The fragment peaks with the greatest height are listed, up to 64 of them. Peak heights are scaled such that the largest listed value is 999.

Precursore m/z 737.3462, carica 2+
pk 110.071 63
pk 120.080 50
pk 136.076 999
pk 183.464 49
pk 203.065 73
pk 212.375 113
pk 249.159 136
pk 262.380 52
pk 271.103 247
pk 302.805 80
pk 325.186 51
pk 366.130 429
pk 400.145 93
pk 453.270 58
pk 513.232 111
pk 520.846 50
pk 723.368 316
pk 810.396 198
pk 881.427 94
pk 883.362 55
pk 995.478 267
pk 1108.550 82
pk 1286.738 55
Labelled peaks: [(136.076, "imm. Y"), (366.130, "b3"), (723.368, "y6"), (995.478, "y9"), (271.103, "y2"), (810.396, "y7"), (513.232, "y4"), (881.427, "y8"), (400.145, "y3"), (1108.550, "y10"), (203.065, "b2"), (110.071, "imm. H"), (453.270, "int(PIIE)")]
Top hit: SDYINASPIIEHD
Certainty: 99%
Elemental formula: C64H96N16O24
Calculated monoisotopic mass: 1472.6783 Da
Matched intensity: 81%
Bonds covered: 9 of 12
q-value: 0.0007
Observed mass: 1472.678 Da

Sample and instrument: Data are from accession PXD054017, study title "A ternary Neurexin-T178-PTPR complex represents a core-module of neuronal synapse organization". Species listed for the study: Mus musculus and Rattus norvegicus. Protease: trypsin.